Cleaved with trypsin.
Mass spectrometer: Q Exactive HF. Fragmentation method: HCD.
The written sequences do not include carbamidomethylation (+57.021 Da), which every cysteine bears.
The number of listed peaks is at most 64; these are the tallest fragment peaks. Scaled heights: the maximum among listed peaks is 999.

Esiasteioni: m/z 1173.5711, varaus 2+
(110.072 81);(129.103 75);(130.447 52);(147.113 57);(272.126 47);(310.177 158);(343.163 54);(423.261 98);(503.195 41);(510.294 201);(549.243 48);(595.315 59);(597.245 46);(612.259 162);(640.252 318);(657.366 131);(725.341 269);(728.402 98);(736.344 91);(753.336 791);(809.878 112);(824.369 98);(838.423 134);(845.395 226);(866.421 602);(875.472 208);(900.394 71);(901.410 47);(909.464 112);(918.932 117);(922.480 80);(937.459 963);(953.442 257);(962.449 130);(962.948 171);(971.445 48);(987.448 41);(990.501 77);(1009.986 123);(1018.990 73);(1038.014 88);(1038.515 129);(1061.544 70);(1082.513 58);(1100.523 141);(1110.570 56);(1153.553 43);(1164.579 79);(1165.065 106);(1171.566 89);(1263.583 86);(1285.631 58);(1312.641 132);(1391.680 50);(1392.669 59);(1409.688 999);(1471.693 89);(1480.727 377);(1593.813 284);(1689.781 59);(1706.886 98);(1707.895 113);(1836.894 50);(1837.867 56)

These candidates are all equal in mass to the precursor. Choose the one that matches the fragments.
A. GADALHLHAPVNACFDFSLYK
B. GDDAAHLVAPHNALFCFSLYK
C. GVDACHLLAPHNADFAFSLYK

Pick C, GVDACHLLAPHNADFAFSLYK.

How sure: 0.99
Annotation:
y12	1409.69
b9	937.46
b7	753.34
b8	866.42
y13	1480.73
b6	640.25
y14	1593.81
a7	725.34
b18-H2O 2+	953.44
b16 2+	845.40
y7	875.47
y4	510.29
b18 2+ isotope	962.95
a6	612.26
y2	310.18
b20 2+	1100.52
a8	838.42
y11	1312.64
y5	657.37
b18 2+	962.45
y18 2+ isotope	1038.52
b19-H2O 2+	1009.99
b17 2+	918.93
y15 isotope	1707.90
a9	909.46
b15 2+	809.88
precursor-NH3 2+	1165.07
y15	1706.89
y3	423.26
y6	728.40
b14 2+	736.34
b14	1471.69
b11	1171.57
y18 2+	1038.01
imm. H	110.07
y16 2+	922.48
precursor-H2O 2+	1164.58
y8	990.50
a2	129.10
b19 2+	1018.99
y9	1061.54
y12-NH3	1392.67
b16	1689.78
b12	1285.63
y1	147.11
b4	343.16
y12-H2O	1391.68
b3	272.13
b11-H2O	1153.55
b5	503.20